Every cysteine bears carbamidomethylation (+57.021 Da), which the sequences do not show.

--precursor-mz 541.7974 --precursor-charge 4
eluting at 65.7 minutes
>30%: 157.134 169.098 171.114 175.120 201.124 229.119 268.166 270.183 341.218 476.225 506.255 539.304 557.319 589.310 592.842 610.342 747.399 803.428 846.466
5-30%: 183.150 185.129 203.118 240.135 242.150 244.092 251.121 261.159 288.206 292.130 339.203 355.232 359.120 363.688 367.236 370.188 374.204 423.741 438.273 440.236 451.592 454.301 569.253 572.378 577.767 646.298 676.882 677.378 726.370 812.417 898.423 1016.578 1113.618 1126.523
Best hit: GLVALQDDPAAPAVVHAVQHR
ID confidence: high
Molecular formula: C95H154N30O28; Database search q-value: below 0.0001
Fragment matches: 157.134 is AL-28 internal; 169.098 is PA internal; 171.114 is b2; 175.120 is y1; 185.129 is AL internal; 240.135 is PAA internal; 242.150 is LQ internal; 244.092 is QD internal; 268.166 is PAV internal; 270.183 is b3; 339.203 is APAV internal; 341.218 is b4; 359.120 is QDD internal; 367.236 is PAVV internal; 374.204 is y6^2; 423.741 is y7^2; 440.236 is y3; 451.592 is y13^3; 454.301 is b5; 539.304 is y4; 557.319 is y10^2; 592.842 is y11^2; 610.342 is y5; 676.882 is y13^2; 677.378 is y13^2+i; 747.399 is y6; 812.417 is b8; 846.466 is y7; 1016.578 is y9; 1113.618 is y10
Probably co-isolated: VEGMKDHIEDLGDHIWDR (4+), giving 229.119 is b2; 476.225 is y3; 589.310 is y4; 726.370 is y5; 898.423 is y7; 1126.523 is y9

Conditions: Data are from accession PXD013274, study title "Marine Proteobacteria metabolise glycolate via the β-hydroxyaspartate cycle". Organism: Paracoccus denitrificans PD1222. Sample conditions: strain: PD1222; material: cells; time: mid-exponential phase; extract: SDS lysate, tryptic peptides (SP3). Proteins were cut into peptides with trypsin. Tandem mass spectra were obtained on Q Exactive.